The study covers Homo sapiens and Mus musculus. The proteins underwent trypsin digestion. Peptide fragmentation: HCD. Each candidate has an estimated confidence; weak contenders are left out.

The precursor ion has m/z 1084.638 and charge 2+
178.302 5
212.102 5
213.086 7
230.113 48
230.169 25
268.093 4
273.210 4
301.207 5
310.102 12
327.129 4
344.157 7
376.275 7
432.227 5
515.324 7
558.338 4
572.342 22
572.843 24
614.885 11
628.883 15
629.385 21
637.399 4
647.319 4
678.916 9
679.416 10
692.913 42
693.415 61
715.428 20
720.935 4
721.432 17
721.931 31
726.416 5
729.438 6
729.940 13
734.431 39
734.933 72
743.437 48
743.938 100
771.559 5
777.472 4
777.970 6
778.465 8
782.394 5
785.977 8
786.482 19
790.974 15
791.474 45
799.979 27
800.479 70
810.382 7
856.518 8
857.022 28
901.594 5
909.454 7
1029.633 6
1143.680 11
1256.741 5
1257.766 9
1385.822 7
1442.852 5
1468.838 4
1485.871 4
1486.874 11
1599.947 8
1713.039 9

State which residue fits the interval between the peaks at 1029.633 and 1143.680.
For a gap of 114.047, the match is asparagine (N), with residue mass 114.043.

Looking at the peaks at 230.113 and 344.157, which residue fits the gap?
It works out to 114.044, which fits asparagine (N) (residue mass 114.043).

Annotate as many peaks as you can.
y2: 230.113
y3: 344.157
b1: 301.207
b3: 771.559
b5: 1029.633
b6: 1143.680
b7^2: 628.883
b8^2: 692.913
b9: 1485.871
b9^2: 743.437
b10^2: 799.979
b11^2: 856.518
y2-H2O: 212.102
y2-NH3: 213.086
y3-NH3: 327.129
b9-NH3: 1468.838
b9-H2O^2: 734.431
b9-NH3^2: 734.933
b10-H2O^2: 790.974
b10-NH3^2: 791.474
a1: 273.210
LK(tmt)EE internal: 729.438
tag ion: 230.169
b7^2 M+1: 629.385
b8^2 M+1: 693.415

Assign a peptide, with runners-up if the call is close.
(tmt)-ALK(tmt)EENIQTLLINPN
Reliability: 99%

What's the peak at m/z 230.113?
m/z 230.113, ion y2, the last 2 residues (PN), charge 1+.